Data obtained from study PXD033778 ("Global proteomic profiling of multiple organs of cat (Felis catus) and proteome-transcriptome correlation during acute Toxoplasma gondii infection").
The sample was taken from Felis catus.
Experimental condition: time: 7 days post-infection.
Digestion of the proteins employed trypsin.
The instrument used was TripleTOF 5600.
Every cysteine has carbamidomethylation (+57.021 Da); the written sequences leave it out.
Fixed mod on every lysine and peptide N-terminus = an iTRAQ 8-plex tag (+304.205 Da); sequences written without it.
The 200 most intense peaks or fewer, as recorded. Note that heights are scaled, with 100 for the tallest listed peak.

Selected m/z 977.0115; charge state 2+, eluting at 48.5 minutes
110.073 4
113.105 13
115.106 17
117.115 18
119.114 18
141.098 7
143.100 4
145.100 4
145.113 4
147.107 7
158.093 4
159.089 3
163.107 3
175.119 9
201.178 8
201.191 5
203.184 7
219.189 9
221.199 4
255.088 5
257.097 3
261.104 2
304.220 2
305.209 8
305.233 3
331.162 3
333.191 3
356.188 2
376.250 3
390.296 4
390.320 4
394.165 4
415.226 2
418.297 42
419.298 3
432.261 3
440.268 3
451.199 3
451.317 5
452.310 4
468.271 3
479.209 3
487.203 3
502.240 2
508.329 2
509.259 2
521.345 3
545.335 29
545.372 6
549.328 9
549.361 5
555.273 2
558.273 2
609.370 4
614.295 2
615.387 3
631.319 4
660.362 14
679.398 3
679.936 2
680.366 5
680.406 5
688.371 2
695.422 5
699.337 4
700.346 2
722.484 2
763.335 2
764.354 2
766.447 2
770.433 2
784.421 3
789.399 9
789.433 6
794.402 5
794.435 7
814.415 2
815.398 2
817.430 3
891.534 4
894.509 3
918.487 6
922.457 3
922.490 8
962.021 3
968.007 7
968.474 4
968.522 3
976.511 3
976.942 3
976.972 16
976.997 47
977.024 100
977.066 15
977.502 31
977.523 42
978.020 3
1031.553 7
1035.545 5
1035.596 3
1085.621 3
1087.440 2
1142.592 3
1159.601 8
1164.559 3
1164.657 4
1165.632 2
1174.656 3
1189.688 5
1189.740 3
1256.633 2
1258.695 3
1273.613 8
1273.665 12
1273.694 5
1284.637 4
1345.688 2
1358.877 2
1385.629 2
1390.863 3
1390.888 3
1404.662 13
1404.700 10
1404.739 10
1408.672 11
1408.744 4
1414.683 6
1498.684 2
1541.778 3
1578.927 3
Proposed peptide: LMMNQLEEDLVSAR
Confidence: 99%
PTMs: only the fixed ones | Formula: C75[13C]7H141N22[15N]O27S2 | Calculated mass: 1952.0014 Da | Precursor error: +3.6 ppm | Backbone bonds with an ion: 12 of 13 | From protein: Citron Rho-interacting kinase (CIT, A0ABI7ZPR8) | Location: 566-579 | Protein's organism: Felis catus
Interpreted peaks: reporter ion (113.105), reporter ion (115.106), reporter ion (117.115), reporter ion (119.114), y1-NH3+ (158.093), y1+ (175.119), y3+ (333.191), a1+ (390.296), y4-NH3+ (415.226), b1+ (418.297), b1+ isotope (419.298), y4+ (432.261), int LEED (487.203), a2+ (521.345), y5+ (545.335), b2+ (549.328), y6+ (660.362), b3+ (680.366), y7+ (789.399), b4+ (794.435), b5+ (922.490), precursor-H2O++ (968.007), precursor-NH3++ (968.474), y9+ (1031.553), b6+ (1035.545), y10+ (1159.601), y11-NH3+ (1256.633), y11+ (1273.613), y12+ (1404.662), b9+ (1408.672)